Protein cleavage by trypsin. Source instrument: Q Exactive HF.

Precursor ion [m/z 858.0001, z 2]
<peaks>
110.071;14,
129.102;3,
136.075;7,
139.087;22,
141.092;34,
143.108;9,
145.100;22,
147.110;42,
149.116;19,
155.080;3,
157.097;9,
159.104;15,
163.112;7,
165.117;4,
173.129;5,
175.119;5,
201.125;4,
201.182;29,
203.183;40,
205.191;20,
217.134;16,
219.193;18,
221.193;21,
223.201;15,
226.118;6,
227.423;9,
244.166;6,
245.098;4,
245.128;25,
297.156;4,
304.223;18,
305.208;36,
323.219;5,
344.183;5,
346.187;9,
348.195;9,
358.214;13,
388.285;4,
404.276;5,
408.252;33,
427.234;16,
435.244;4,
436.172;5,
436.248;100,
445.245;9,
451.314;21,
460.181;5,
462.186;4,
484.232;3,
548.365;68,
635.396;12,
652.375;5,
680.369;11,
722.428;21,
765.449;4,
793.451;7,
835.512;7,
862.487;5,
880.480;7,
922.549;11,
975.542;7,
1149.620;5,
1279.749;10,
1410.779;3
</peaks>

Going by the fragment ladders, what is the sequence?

The precursor ion (m/z 858.0001, charge 2+) has a neutral mass of 1713.986 Da.

y ions in order from the C-terminus, measured from water plus a proton (19.018):
y1 451.314: +432.296 = K(+304.21)
y2 548.365: +97.051 = P
y3 635.396: +87.031 = S
y4 722.428: +87.032 = S
y5 835.512: +113.084 = L/I
y6 922.549: +87.037 = S
y? 1279.749: +357.200 = a gap that this step does not resolve
Whole peptide (MH+) minus the last y ion: 435.24 = M with the terminal +304.21

b series, read from the N-terminus, beginning at a proton (1.007):
b1 436.248: +435.241 = M with the terminal +304.21
b3 680.369: +244.121 = a gap (could be F + P, or L/I + M, in either order)
b4 793.451: +113.082 = L/I
b5 880.480: +87.029 = S

Combined: (+304.21)-M<gap 244.121>LSLSSPK(+304.21). These steps give only the mass of each gap. L is written for L/I.

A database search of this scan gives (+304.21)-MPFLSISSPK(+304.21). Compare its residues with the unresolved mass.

The gap of 244.121 is PF, calculated 244.121.
The peptide's calculated mass is 1713.995 Da.

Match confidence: very strong, 99%
Explained peaks: 451.31 [y1], 548.37 [y2], 635.40 [y3], 722.43 [y4], 835.51 [y5], 922.55 [y6], 1279.75 [y9], 436.25 [b1], 680.37 [b3], 793.45 [b4], 880.48 [b5], 1149.62 [b8-18], 408.25 [a1], 652.38 [a3], 305.21 [intact tag]